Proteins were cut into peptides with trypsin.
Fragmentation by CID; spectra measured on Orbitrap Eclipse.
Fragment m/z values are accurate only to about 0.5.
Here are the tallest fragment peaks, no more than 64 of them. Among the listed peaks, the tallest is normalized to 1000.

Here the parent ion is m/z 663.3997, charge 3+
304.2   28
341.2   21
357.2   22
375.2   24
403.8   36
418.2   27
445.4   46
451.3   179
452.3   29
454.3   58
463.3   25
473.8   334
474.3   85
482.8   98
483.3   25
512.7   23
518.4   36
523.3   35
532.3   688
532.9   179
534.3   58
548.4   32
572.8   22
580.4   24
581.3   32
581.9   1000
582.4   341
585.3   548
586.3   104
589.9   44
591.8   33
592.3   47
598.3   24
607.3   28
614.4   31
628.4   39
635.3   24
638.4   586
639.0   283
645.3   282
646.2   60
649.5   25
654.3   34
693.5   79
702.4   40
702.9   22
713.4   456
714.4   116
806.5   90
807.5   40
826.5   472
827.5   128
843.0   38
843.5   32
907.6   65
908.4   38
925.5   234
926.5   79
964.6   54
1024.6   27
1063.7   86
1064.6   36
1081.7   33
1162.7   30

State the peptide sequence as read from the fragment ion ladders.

The precursor ion (m/z 663.3997, charge 3+) has a neutral mass of 1987.177 Da.

y ladder (C-terminus first), start = water + proton (19.018):
y2 304.2: +285.2 = possibly E + R, or V + W (order not shown)
y3 375.2: +71.0 = A
y5 585.3: +210.1 = possibly L/I + P (order not shown)
y6 713.4: +128.1 = Q
y7 826.5: +113.1 = L/I
y8 925.5: +99.0 = V
y9 1024.6: +99.1 = V
y10 1081.7: +57.1 = G
Remainder from the last y ion to MH+: 906.5 = a gap (residues unknown)

b series, N-terminal end first, starting from the mass of a proton (1.007):
b2 523.3: +522.3 = possibly A + F, or A + M(+15.99), or M + S, after taking off the terminal +304.21 (order not shown)
b3 580.4: +57.1 = G
b4 693.5: +113.1 = L/I
b5 806.5: +113.0 = L/I
b7 964.6: +158.1 = possibly A + S, or G + T (order not shown)
b8 1063.7: +99.1 = V
b9 1162.7: +99.0 = V

The complement of y 1081.7 lies 101.0 from b 806.5: T

Reading, N- to C-terminus: [gap 522.3]GLLTGVVLQ[gap 210.1]A[gap 285.2] (unresolved stretches are given as masses). Any L could be I.

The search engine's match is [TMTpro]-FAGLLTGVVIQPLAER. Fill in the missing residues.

522.3 Da is [TMTpro]-FA, whose residues add up to 522.313.
210.1 Da is PL, whose residues add up to 210.137.
285.2 Da is ER, whose residues add up to 285.144.
Peptide mass: 1987.179 Da (calculated).

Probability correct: 0.99
Matched peaks:
y2: 304.2
y3: 375.2
y8^2+: 463.3
b7^2+: 482.8
b2: 523.3
b8^2+: 532.3
b3: 580.4
b9^2+: 581.9
y5: 585.3
y5 isotope: 586.3
b10^2+: 638.4
b4: 693.5
b11^2+: 702.4
y6: 713.4
y6 isotope: 714.4
b5: 806.5
y7: 826.5
y7 isotope: 827.5
y8: 925.5
y8 isotope: 926.5
b7: 964.6
y9: 1024.6
b8: 1063.7
y10: 1081.7
b9: 1162.7